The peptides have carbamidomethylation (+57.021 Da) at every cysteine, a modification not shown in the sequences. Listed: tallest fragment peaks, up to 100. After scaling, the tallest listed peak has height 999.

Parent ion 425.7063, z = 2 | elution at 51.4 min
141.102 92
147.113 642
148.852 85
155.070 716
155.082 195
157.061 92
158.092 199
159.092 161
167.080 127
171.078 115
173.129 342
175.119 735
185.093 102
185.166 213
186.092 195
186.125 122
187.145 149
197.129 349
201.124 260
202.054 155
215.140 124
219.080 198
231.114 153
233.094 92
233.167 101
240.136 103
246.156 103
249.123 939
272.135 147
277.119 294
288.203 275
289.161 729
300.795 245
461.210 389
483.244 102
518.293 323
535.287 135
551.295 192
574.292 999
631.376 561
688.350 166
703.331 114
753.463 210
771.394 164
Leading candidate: FELGDNR
Conf.: firm, 98%
Modified residues: none
Elemental formula: C36H55N11O13
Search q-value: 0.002
Precursor neutral mass: 849.398 Da
Residues the ladder does not order: G4-D5
Annotated peaks:
158.092 y1-NH3
175.119 y1
249.123 a2
272.135 y2-NH3
277.119 b2
289.161 y2
461.210 y4
574.292 y5
703.331 y6

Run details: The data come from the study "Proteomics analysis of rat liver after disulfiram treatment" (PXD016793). The material is from Rattus norvegicus. The sample: strain: Sprague-Dawley; material: liver; treatment: none (standard diet alone); dose: 0 mg/kg body weight; medium: standard diet; time: 12 weeks. Proteins were cut into peptides with trypsin. Note that the data were acquired on Q Exactive with HCD fragmentation.